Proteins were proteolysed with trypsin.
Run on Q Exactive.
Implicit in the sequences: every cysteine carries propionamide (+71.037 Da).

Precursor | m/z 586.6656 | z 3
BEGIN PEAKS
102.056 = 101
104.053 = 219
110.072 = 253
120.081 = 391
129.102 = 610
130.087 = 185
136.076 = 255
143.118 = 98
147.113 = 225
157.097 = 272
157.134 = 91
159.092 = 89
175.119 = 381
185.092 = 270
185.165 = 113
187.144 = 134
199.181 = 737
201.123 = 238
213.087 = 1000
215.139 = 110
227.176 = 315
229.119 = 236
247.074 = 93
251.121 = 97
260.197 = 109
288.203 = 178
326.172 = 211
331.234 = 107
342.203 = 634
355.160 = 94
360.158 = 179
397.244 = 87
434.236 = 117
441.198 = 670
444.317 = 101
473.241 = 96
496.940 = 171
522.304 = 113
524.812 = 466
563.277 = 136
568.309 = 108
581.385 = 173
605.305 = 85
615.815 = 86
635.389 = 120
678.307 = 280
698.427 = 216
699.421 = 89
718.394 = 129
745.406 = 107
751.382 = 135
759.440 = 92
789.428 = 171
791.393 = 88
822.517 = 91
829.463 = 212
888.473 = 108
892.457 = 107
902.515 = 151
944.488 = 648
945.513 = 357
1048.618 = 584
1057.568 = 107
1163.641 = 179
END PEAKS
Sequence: GVIPDIDPEQIHLAIK, probability 99%
Mass error: +1.5 ppm
Cleavages seen: 9 of 15
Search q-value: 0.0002
Neutral mass: 1756.975 Da
Fragment matches: 147.113 y1; 260.197 y2; 331.234 y3; 444.317 y4; 822.517 y7; 1048.618 y9; 524.812 y9++; 1163.641 y10; 496.940 y13+++; 157.097 b2; 130.087 y1-NH3; 129.102 a2; 326.172 internal IPD; 355.160 internal PEQ; 441.198 internal PDID; 605.305 internal PEQIH; 718.394 internal PEQIHL; 102.056 immonium E; 110.072 immonium H
Probably mixed in: LLDMIPAELR (2+, m/z 585.83): 175.119 y1; 227.176 b2; 288.203 y2; 342.203 b3; 473.241 b4; 829.463 y7; 944.488 y8; 1057.568 y9